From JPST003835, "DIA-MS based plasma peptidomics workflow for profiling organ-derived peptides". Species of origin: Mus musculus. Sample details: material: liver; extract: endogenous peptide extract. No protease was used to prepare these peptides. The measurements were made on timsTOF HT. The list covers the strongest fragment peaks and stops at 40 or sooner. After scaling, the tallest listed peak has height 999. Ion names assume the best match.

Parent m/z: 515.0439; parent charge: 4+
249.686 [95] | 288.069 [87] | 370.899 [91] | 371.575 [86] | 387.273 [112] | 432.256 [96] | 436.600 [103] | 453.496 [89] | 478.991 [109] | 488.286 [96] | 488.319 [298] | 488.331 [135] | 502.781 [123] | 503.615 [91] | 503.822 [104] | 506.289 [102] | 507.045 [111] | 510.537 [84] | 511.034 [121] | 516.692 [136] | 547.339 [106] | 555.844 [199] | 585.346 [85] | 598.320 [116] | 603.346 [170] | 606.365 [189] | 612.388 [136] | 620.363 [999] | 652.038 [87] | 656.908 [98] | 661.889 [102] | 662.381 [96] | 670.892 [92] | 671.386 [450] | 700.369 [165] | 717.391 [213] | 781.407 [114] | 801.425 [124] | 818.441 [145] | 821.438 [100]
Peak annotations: 387.27 = y3 +RVL; 488.32 = y4 +T; 603.35 = y5 +D; 717.39 = y6 +N; 818.44 = y7 +T; 612.39 = b5; 555.84 = b10++; 370.90 = b10+++; 620.36 = b11++ +E; 670.89 = b12++ +T; 585.35 = y5-H2O; 700.37 = y6-NH3; 801.43 = y7-NH3; 821.44 = y15-H2O++; 661.89 = b12-H2O++; 662.38 = b12-NH3++; 510.54 = precursor-H2O++++
Candidate: RKIVDGRVVSETNDTRVL [probable, 90%]
Elemental formula: C86H153N29O29
Calculated monoisotopic mass: 2056.1389 Da
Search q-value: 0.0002
Source protein: Keratin, type I cytoskeletal 18 (Krt18, P05784)
Location: 404-421
Species: Mus musculus
Precursor neutral mass: 2056.146 Da